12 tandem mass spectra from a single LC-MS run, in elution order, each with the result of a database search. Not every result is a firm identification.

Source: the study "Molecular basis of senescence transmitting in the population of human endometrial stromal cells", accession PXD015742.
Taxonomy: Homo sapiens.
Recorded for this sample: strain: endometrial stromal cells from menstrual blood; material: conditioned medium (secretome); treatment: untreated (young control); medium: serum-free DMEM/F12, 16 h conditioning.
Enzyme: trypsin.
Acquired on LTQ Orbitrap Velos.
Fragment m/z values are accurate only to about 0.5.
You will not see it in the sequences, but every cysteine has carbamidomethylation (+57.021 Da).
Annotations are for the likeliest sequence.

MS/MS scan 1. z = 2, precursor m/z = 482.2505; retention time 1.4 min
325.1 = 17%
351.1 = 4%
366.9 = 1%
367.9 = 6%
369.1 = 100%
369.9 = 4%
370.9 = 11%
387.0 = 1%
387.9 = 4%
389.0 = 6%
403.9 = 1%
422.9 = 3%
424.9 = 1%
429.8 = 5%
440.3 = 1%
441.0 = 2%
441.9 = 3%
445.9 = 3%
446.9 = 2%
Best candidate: not identified

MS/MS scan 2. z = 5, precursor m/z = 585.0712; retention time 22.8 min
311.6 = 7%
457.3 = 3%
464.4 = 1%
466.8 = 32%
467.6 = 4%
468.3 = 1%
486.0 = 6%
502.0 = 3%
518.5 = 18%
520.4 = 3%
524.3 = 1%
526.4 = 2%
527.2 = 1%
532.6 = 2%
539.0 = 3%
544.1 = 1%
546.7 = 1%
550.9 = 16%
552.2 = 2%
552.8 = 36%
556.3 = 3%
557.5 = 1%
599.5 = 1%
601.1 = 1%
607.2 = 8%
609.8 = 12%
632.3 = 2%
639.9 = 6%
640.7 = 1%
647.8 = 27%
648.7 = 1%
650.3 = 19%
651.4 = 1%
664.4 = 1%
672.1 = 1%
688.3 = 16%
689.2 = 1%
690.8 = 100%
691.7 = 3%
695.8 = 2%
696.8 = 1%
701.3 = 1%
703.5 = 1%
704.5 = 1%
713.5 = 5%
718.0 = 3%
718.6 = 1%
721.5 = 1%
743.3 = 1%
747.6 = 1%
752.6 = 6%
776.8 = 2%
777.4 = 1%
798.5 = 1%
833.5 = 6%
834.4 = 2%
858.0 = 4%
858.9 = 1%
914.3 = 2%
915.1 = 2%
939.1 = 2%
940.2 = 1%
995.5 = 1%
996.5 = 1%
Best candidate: not identified

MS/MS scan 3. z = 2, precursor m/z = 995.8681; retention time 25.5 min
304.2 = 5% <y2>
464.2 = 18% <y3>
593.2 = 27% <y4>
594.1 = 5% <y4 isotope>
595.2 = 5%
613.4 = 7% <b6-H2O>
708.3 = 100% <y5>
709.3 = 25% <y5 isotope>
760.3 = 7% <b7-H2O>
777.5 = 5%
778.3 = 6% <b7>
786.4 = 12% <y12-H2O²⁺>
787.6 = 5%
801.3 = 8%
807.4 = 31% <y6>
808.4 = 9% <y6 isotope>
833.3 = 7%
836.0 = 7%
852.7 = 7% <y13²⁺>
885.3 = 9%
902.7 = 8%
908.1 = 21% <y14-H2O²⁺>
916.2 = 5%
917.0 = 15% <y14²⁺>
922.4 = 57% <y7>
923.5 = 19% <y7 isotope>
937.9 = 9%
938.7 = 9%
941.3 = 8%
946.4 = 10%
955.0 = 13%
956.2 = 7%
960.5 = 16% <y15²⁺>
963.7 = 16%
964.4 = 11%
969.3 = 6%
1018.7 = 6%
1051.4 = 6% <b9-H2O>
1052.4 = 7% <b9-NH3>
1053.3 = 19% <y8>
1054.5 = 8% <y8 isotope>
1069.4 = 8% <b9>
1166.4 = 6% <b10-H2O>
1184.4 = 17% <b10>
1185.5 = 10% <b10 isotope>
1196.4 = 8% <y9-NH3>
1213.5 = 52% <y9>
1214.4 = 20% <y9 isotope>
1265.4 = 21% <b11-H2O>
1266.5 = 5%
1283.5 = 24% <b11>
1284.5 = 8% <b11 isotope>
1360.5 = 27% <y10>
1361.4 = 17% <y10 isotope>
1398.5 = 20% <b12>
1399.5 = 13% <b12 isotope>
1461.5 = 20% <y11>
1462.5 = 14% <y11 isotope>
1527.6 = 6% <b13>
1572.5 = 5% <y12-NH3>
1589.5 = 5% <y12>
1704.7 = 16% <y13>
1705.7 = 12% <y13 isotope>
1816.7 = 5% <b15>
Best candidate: ASQDQTM[Oxidation]CMDVDECER (0.99)
Modified residues: oxidation on M7
Elemental formula: C73H119N23O34S4
Residues the ladder does not order: none

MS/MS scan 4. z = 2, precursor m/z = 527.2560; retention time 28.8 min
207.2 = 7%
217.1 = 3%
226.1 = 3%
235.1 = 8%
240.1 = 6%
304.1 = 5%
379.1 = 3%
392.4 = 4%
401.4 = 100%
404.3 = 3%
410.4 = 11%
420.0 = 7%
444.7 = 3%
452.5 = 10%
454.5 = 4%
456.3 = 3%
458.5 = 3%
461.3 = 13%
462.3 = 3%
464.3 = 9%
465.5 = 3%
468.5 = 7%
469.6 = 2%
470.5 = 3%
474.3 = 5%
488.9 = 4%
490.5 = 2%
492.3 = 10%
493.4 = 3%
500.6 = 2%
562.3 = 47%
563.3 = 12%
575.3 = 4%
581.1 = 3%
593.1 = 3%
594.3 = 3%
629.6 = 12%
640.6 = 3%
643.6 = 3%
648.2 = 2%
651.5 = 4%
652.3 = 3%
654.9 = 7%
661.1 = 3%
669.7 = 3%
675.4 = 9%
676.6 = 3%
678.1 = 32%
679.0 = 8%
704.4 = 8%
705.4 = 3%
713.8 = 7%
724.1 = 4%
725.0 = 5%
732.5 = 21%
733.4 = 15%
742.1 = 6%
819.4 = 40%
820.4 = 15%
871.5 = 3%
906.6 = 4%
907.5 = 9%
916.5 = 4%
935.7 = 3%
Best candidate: unidentified

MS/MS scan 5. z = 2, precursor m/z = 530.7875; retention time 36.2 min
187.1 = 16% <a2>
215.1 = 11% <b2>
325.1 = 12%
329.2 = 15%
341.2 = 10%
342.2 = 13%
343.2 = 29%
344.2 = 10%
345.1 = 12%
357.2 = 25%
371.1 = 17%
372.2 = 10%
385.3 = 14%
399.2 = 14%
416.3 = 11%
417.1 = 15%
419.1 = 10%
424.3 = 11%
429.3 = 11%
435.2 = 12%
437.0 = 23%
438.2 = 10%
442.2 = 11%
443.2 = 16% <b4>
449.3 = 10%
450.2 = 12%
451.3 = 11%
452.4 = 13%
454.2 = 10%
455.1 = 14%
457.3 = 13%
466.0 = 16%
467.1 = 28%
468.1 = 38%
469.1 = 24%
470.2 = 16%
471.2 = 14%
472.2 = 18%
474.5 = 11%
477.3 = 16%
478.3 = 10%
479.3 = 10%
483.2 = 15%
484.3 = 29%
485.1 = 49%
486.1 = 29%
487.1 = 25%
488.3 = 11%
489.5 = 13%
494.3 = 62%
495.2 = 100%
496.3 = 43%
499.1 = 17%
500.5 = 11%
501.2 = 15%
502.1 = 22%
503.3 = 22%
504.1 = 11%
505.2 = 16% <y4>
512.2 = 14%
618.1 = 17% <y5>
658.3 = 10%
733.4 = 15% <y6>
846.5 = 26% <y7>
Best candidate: TLLDIDNTR (0.30); alternatively TIPSPYPASK (0.20); alternatively something unlisted (0.50)
Another sequence also explains some of the peaks.

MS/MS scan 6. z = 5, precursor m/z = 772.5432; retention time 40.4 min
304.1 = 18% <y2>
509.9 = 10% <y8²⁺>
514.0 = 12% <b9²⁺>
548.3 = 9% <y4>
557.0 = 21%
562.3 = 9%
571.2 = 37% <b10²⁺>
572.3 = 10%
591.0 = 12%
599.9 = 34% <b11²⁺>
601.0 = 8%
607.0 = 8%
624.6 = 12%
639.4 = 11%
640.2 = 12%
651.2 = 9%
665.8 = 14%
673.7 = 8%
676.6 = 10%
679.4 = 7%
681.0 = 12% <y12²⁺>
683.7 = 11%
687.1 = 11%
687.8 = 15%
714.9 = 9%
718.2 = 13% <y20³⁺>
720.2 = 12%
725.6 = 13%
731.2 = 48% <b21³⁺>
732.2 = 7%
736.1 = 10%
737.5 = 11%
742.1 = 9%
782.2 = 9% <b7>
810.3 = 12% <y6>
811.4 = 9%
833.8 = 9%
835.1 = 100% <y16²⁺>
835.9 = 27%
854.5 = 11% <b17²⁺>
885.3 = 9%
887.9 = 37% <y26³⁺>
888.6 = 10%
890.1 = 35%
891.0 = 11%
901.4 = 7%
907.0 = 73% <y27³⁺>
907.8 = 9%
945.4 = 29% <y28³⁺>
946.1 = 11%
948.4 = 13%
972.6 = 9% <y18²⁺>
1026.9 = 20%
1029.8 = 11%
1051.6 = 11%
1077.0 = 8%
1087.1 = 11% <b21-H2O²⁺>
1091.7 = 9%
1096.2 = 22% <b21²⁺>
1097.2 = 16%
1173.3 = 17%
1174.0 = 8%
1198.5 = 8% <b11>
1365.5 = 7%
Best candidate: GDHRDNSPFDGPGGNLAHAFQPGPGIGGDAHFDEDER (0.90)
Modified residues: none
Elemental formula: C164H232N52O58
Residues the ladder does not order: G1-S7, P8-F9, P12-A17, H18-A19, F20-Q21, P22-G25, I26-D29, A30-H31, F32-D33, E34-D35, E36-R37

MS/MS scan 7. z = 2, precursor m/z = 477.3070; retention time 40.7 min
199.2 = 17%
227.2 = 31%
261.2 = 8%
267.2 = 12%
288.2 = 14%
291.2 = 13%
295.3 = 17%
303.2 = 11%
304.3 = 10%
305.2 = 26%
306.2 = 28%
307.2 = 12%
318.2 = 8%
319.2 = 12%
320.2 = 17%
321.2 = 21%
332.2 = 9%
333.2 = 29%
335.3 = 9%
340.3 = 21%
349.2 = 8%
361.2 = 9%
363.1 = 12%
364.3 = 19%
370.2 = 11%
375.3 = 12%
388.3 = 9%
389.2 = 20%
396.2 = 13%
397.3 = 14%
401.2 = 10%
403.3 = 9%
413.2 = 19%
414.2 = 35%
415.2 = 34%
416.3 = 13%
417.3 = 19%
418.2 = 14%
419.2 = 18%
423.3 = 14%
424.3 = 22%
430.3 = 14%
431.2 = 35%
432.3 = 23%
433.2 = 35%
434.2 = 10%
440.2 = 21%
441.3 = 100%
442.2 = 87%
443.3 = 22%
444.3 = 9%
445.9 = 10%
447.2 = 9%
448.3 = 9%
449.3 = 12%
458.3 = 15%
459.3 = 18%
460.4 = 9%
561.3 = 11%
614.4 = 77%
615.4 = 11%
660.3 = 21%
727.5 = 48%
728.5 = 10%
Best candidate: no peptide assigned

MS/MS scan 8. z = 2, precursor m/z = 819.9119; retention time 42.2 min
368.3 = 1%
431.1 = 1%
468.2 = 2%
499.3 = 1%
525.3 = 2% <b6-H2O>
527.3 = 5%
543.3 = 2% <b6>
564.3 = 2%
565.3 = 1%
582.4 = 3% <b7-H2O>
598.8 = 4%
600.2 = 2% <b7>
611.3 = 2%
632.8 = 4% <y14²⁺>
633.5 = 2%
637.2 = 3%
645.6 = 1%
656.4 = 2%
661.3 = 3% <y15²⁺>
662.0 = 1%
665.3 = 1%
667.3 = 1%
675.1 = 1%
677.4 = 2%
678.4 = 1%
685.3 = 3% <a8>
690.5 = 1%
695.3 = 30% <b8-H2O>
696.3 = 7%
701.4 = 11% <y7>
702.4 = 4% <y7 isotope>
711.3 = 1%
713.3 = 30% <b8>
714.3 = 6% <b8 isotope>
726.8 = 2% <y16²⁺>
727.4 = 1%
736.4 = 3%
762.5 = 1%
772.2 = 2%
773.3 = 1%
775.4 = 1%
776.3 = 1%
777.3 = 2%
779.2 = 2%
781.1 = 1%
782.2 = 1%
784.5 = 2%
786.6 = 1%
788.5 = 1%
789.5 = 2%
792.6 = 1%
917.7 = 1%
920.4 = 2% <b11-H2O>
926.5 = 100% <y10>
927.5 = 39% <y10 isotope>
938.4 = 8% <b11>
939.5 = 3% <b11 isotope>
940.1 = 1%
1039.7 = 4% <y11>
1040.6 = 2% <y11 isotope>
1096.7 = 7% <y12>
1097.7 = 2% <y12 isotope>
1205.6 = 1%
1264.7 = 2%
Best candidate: GEMGPAGIPGAPGLMGAR (0.99)
Modified residues: none
Elemental formula: C69H115N21O21S2
Residues the ladder does not order: G1-E2, P5-A6, P9-A11, P12-R18

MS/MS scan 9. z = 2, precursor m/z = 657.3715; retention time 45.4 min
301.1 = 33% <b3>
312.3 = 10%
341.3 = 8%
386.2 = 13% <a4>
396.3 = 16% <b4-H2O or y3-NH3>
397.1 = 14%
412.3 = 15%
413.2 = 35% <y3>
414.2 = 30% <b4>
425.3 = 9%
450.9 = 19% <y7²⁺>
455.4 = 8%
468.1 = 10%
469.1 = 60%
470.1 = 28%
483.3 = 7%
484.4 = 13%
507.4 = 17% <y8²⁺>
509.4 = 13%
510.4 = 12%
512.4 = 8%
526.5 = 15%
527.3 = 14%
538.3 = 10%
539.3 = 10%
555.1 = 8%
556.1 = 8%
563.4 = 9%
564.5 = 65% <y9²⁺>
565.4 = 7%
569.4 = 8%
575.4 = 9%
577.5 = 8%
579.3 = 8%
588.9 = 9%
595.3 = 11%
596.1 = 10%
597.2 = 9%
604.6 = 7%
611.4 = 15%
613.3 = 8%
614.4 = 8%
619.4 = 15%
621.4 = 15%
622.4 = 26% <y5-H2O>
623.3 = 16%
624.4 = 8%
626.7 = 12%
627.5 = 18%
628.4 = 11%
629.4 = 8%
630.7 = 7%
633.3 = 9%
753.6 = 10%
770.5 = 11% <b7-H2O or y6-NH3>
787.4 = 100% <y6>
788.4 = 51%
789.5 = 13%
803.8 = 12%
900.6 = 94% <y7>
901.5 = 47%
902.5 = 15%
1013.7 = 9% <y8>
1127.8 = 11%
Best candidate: SVNILFNLTHR (0.99)
Modified residues: none
Elemental formula: C59H96N18O16
Residues the ladder does not order: S1-V2, F6-L8, T9-R11

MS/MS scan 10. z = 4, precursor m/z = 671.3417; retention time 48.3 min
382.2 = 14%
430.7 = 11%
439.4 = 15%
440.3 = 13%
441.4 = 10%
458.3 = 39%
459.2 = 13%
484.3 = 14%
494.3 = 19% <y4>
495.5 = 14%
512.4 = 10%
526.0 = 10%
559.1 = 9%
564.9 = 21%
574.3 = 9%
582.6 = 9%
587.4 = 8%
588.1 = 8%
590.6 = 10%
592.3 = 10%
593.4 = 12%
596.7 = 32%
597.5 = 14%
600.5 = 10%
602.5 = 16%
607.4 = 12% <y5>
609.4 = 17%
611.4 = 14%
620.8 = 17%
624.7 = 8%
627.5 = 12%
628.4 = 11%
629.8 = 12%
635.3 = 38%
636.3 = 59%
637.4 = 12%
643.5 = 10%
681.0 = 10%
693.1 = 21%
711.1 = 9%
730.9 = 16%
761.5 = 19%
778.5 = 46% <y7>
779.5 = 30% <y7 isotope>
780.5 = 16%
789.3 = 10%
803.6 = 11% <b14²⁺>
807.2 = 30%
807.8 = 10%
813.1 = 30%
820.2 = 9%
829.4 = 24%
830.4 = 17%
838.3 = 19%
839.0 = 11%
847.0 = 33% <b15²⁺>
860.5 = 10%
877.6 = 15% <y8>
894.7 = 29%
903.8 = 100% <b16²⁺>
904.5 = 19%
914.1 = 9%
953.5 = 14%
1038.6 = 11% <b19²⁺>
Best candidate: VFSDINASHKDYDLSIVNGLFAEK (0.90)
Modified residues: none
Elemental formula: C121H184N30O39
Residues the ladder does not order: V1-L14, N18-G19, F21-K24

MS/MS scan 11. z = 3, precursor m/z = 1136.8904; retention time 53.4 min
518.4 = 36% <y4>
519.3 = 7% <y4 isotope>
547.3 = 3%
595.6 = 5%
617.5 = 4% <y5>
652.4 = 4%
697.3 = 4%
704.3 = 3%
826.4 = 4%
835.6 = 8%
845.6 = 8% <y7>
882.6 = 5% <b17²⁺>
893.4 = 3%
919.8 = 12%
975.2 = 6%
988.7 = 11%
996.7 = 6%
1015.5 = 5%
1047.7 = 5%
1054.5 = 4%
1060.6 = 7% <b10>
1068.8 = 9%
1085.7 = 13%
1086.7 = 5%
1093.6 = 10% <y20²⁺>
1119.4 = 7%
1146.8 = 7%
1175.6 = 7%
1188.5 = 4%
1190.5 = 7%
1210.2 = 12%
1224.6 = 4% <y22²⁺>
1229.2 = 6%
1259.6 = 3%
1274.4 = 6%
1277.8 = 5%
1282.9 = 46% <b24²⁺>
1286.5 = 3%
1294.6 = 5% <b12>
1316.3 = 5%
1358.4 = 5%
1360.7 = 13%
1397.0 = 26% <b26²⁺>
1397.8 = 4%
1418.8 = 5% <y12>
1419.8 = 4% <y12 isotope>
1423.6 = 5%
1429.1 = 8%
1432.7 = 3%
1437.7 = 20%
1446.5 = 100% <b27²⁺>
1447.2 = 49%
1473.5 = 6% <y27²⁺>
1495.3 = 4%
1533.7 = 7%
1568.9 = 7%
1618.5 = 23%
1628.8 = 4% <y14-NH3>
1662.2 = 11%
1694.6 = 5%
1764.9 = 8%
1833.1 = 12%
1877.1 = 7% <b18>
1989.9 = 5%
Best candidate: FTSQPEPSSVYAGNNAILNCEVNADLVPFVR (0.90)
Modified residues: only the fixed ones
Elemental formula: C150H230N40O49S
Residues the ladder does not order: F1-Q4, P5-S9, G13-I17, C20-A24, D25-L26, P28-R31

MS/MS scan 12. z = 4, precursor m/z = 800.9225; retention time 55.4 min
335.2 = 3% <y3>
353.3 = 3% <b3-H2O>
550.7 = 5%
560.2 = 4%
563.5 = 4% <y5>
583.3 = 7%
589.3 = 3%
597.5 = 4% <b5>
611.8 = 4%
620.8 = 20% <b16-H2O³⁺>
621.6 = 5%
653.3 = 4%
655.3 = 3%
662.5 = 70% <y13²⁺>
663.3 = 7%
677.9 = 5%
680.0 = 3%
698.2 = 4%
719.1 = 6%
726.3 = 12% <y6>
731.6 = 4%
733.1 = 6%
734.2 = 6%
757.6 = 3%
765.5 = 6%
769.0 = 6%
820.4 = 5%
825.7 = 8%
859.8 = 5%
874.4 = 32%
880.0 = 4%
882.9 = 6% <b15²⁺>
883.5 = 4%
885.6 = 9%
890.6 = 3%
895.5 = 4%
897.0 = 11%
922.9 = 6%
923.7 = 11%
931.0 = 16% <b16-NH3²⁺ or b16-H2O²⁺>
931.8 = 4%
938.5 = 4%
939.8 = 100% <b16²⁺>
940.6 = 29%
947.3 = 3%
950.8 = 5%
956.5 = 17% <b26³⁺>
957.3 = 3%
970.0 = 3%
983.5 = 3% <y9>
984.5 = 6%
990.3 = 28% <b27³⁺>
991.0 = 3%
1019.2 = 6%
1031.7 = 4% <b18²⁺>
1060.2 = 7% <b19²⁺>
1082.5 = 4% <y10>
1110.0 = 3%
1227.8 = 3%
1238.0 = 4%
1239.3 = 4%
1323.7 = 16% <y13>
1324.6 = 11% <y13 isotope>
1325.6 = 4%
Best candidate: KLEPELHLISSFWPSLPSGVDAAYEVTSK (0.99)
Modified residues: none
Elemental formula: C148H226N34O45
Residues the ladder does not order: K1-E5, L6-S15, P17-S18, D21-A23, E25-V26, S28-K29